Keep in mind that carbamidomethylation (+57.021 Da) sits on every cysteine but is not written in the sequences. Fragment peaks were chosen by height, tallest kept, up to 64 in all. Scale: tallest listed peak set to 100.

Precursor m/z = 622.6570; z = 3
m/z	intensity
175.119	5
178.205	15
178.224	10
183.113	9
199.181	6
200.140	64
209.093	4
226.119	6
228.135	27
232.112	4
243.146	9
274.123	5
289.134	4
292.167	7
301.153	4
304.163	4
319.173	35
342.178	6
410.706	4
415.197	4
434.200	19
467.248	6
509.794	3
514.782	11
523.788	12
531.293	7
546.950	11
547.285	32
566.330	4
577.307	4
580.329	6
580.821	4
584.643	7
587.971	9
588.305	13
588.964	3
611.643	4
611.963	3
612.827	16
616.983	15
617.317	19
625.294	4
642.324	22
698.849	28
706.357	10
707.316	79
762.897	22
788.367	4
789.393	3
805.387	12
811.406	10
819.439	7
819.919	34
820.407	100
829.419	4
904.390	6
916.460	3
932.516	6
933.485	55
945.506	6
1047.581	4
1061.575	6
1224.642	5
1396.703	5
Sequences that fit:
1. NLNKGDYKLLCLDGSR: near certain, 99%
PTMs: only the fixed ones
Chemical formula: C79H132N24O26S
Theoretical neutral mass: 1864.9465 Da
Intensity explained: 83%
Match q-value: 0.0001
Stretches of unproven order: G5-D6, G14-S15
Marked peaks: 175.119 (y1), 200.140 (a2), 209.093 (y4-NH3²⁺), 228.135 (b2), 243.146 (int(NK)), 274.123 (int(LC)), 292.167 (int(YK)), 301.153 (int(KGD)), 319.173 (y3), 342.178 (b3), 410.706 (y7²⁺), 415.197 (int(NKGD)), 434.200 (y4), 467.248 (b8²⁺), 514.782 (b9-H2O²⁺), 523.788 (b9²⁺), 531.293 (y9²⁺), 546.950 (y14³⁺), 547.285 (y5), 580.329 (b10²⁺), 584.643 (y15³⁺), 612.827 (y10²⁺), 616.983 (prec-NH3³⁺), 617.317 (prec-NH3³⁺+i), 625.294 (b6-NH3), 642.324 (b6), 698.849 (y12²⁺), 707.316 (y6), 762.897 (y13²⁺), 788.367 (b7-NH3), 805.387 (b7), 811.406 (y14-NH3²⁺), 819.919 (y14²⁺), 820.407 (y7), 916.460 (b8-NH3), 933.485 (b8), 1061.575 (y9), 1224.642 (y10), 1396.703 (y12)

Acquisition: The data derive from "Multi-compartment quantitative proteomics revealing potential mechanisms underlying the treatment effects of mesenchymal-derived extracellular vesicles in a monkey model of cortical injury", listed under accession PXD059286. organism=Macaca mulatta. Aged female rhesus monkeys received a cortical injury to the hand area of primary motor cortex and were given intravenous vehicle (PBS) or mesenchymal stromal cell-derived extracellular vesicles; brain tissue, CSF and plasma proteomes were profiled over time. These runs are depleted plasma collected 14 days after injury, before the second infusion, from six monkeys. Sample details: material: depleted plasma; health: cortical injury of primary motor cortex; time: 14 days after injury (before second infusion). The proteins underwent trypsin digestion. Precursors were fragmented using HCD; instrument: Orbitrap Fusion Lumos.